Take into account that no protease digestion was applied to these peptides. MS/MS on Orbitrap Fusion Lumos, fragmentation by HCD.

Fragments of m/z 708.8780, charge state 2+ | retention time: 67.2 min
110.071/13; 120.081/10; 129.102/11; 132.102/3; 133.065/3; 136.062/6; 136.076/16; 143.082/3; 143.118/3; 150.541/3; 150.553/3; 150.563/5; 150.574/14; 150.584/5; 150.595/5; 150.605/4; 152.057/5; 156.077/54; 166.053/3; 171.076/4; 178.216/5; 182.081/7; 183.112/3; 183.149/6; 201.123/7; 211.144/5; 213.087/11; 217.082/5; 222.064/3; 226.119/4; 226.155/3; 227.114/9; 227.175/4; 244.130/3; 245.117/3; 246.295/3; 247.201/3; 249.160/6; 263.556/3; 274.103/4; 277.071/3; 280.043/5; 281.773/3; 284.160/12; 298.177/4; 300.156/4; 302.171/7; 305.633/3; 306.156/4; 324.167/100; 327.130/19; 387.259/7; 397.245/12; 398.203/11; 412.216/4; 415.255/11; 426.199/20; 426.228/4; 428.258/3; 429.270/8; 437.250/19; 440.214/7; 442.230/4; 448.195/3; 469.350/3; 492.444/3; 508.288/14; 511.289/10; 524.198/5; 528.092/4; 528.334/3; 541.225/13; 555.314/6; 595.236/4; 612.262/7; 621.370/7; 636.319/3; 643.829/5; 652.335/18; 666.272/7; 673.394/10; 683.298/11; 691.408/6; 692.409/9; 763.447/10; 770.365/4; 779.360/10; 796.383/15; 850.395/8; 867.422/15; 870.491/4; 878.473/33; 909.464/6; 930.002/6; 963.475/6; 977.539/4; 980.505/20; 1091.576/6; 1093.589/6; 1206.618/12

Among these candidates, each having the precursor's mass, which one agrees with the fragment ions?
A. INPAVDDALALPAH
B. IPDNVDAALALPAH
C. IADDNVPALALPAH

B, IPDNVDAALALPAH.

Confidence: 0.99
Identified fragments:
110.071 → imm. H
143.082 → int. AA
156.077 → y1
183.149 → a2
211.144 → b2
213.087 → int. PD
227.114 → y2
298.177 → a3
306.156 → y3-H2O
324.167 → y3
327.130 → int. PDN
412.216 → a4
426.199 → int. PDNV
437.250 → y4
440.214 → b4
508.288 → y5
541.225 → int. PDNVD
612.262 → int. PDNVDA
621.370 → y6
652.335 → y13 2+
692.409 → y7
763.447 → y8
779.360 → b8-NH3
796.383 → b8
878.473 → y9
909.464 → b9
963.475 → b10-NH3
977.539 → y10
980.505 → b10
1091.576 → y11
1093.589 → b11
1206.618 → y12